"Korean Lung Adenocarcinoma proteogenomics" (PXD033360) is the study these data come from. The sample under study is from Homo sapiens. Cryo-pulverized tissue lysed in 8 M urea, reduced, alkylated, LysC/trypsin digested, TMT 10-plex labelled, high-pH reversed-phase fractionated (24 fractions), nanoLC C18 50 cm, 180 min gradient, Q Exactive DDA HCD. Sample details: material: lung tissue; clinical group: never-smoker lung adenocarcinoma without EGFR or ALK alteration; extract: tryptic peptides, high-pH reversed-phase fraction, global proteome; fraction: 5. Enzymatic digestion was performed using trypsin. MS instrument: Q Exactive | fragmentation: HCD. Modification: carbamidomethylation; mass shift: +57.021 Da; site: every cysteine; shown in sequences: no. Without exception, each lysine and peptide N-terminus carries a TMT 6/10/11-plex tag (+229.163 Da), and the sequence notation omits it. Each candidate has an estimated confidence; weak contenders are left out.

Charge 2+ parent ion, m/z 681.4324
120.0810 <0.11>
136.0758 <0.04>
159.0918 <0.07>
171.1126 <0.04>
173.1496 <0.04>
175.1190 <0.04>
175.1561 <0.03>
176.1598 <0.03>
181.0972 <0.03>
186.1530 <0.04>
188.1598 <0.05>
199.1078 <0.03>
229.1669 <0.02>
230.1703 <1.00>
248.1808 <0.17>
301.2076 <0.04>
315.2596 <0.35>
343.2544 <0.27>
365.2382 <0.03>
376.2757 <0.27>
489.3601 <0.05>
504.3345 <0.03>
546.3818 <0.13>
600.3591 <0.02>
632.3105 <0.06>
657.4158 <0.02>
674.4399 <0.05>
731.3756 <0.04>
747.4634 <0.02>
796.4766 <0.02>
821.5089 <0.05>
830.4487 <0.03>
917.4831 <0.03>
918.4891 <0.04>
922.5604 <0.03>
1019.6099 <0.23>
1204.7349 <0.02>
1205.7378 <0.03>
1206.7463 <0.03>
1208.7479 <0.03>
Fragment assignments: 376.2757 is y1 +K, 489.3601 is y2 +L, 546.3818 is y3 +G, 674.4399 is y4 +Q, 821.5089 is y5 +F, 922.5604 is y6 +T, 1019.6099 is y7 +P, 343.2544 is b1 +I, 657.4158 is y4-NH3, 315.2596 is a1, 171.1126 is internal GL, 181.0972 is internal PT-H2O, 199.1078 is internal PT, 120.0810 is imm. F, 230.1703 is whole tag
Candidates, best first:
1. IPTFQGLK	very high
Chemical formula: C59[13C]8H110N12[15N]2O15; Share of listed intensity explained: 73%; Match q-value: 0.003; Protein match: N-acetylneuraminate lyase (NPL, Q9BXD5); Observed mass: 1360.850 Da